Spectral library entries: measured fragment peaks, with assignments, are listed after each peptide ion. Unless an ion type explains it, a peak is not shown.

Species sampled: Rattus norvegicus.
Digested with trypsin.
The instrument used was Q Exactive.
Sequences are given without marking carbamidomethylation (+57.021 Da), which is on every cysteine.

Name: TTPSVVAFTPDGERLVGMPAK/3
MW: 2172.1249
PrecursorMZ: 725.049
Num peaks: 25
157.097 15 int(VG)
171.112 5 int(VA)
175.107 15 a2+
185.092 30 b2-H2O+
203.103 12 b2+
213.087 5 int(PD)
219.113 5 int(AF)
266.150 30 int(PSV-H2O)
284.160 32 int(PSV)
315.202 36 y3+
357.212 7 int(SVVA)
383.229 15 int(PSVV)
454.265 8 int(PSVVA)
503.263 7 y5+
1057.581 16 y10+
1269.658 55 y12+
1370.711 18 y13+
1499.767 5 y14-H2O+
1517.774 61 y14+
1588.811 100 y15+
1669.867 5 y16-H2O+
1687.878 72 y16+
1786.957 24 y17+
1873.983 28 y18+
1971.033 34 y19+
Estimated probability: 99%